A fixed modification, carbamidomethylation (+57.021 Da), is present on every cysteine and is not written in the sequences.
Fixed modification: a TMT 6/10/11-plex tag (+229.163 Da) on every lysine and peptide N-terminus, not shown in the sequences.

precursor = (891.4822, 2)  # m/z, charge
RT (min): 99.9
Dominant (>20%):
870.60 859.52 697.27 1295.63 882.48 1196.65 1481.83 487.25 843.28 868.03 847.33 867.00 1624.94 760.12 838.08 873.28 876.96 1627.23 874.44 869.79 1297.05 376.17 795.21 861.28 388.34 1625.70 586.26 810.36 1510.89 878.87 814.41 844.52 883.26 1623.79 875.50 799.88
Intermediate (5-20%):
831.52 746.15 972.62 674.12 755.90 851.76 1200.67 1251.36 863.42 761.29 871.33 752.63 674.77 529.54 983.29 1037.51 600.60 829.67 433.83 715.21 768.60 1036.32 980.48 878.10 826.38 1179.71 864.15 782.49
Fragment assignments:
y6 810.36
y9 +CLL 1196.65
y10 +V 1295.63
y12 +SV 1481.83
b2 +AS 388.34
b3 +V 487.25
b6 +VCL 859.52
b7 +L 972.62
b9 +NN 1200.67
b11 +FY 1510.89
a6 831.52
precursor-H2O^2 882.48
Assignment: ASVVCLLNNFYPR
Chance of being right: 99%
Other contenders: nothing close
PTMs: only the fixed ones | Explained intensity: 26% | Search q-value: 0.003

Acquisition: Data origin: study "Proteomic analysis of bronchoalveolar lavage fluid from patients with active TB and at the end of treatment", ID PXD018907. The material is from Homo sapiens. Recorded for this sample: material: bronchoalveolar lavage fluid supernatant; mixed groups: active TB pretreatment and end of treatment in one TMT set; extract: albumin and IgG depleted, C18 StageTip fractionated peptides; fraction: fraction 9. The protease here was trypsin. The peptide ions were fragmented by CID; the mass spectrometer was Orbitrap Fusion Lumos. Fragment masses are of low resolution, good to about 0.5 m/z.